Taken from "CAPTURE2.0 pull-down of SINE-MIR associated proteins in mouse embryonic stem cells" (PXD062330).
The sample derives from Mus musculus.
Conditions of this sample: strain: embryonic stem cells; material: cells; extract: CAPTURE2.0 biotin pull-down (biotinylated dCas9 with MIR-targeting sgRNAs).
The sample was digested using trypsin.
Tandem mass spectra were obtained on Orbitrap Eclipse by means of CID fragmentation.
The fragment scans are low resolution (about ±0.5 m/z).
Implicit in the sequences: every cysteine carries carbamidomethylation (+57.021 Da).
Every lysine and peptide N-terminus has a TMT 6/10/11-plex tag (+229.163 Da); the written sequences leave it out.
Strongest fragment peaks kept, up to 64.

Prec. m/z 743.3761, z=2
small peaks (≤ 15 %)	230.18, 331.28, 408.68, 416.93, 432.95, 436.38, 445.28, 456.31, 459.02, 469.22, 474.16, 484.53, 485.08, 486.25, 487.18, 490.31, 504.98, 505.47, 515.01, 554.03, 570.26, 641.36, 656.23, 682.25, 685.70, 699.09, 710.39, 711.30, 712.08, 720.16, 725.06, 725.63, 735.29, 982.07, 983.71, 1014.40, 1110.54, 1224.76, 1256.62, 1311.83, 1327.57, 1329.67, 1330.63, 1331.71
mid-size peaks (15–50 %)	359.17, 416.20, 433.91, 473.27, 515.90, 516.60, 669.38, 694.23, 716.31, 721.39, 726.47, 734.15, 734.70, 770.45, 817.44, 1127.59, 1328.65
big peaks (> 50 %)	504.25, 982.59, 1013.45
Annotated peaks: 504.25 -> y4 | 716.31 -> y6 +PD | 817.44 -> y7 +T | 1013.45 -> y9 +PV | 1127.59 -> y10 +N | 359.17 -> b1 +E | 473.27 -> b2 +N | 570.26 -> b3 +P | 669.38 -> b4 +V | 770.45 -> b5 +T | 982.59 -> b7 +PD | 1110.54 -> b8 +Q | 486.25 -> y4-H2O | 456.31 -> b2-NH3 | 331.28 -> a1 | 445.28 -> a2 | 641.36 -> a4 | 734.70 -> p-H2O++ | 474.16 -> b2 isotope | 983.71 -> b7 isotope | 1014.40 -> y9 isotope
Suggested sequence: ENPVTPDQNSR (0.99)
PTMs: only the fixed ones; Chemical formula: C58[13C]4H101N18[15N]O23; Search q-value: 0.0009; Organism: Mus musculus; Order taken from the database: P6-D7, N9-R11